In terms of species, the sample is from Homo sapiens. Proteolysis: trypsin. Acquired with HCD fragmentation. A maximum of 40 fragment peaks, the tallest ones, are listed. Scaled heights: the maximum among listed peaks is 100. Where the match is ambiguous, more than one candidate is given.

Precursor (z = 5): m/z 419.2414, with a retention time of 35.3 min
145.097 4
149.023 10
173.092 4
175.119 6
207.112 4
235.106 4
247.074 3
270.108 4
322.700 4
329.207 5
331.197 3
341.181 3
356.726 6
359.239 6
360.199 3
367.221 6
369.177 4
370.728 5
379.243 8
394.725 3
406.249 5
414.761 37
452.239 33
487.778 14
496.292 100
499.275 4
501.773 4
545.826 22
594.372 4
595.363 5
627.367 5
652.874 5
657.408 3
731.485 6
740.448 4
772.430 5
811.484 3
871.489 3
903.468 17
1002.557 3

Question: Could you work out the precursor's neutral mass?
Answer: The expression (m/z − 1.00728) × 5 evaluates to 2091.171 Da.

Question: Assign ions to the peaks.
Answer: 145.097: int TA-CO, 173.092: int TA, 175.119: y1+, 207.112: int YA-CO, 235.106: int YA, 247.074: int MD, 322.700: y5++, 329.207: b6++, 331.197: y8+++, 360.199: y3+, 370.728: y6-NH3++, 379.243: y6++, 394.725: b7++, 406.249: y7-NH3++, 414.761: y7++, 452.239: b8++, 487.778: y8-NH3++, 496.292: y8++, 499.275: y4-NH3+, 501.773: b9++, 545.826: y9++, 595.363: y10++, 627.367: y5-NH3+, 652.874: y11++, 657.408: b6+, 740.448: y6-NH3+, 811.484: y7-NH3+, 903.468: b8+

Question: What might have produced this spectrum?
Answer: RKTVTAMDVVYALKRQGR
Confidence in the match: 0.99

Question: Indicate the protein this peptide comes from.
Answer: Histone H4 (H4C1, P62805), residues 79 to 96.

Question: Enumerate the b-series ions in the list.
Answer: b6, b7, b8 and b9.

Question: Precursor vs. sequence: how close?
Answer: Since the calculated m/z is 419.2420, the error works out to -1.4 ppm.